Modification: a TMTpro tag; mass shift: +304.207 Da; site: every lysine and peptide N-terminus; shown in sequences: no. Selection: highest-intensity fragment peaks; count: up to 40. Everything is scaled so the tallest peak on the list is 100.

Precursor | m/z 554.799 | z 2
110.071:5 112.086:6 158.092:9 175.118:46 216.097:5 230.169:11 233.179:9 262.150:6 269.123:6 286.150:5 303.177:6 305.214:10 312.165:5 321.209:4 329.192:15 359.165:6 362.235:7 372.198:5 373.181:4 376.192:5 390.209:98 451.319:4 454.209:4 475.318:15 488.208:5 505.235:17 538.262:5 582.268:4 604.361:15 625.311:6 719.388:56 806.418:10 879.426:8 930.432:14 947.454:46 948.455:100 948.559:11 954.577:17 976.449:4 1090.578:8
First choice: GLEDSQR
Posterior probability: 99%
PTMs: only the fixed ones; Molecular formula: C39[13C]7H78N12[15N]2O17; Monoisotopic mass: 1107.5845 Da; Explained intensity: 51%; Species: Mus musculus
Marked peaks: 175.118 y1, 303.177 y2, 390.209 y3, 505.235 y4, 362.235 b1, 475.318 b2, 604.361 b3, 719.388 b4, 806.418 b5, 158.092 y1-NH3, 286.150 y2-NH3, 372.198 y3-H2O, 373.181 y3-NH3, 488.208 y4-NH3, 216.097 internal SQ, 112.086 immonium R-NH3, 305.214 tag ion

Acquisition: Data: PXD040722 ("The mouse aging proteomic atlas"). The material is from Mus musculus. Proteolysis: trypsin. Mass spectrometer: Orbitrap Fusion Lumos.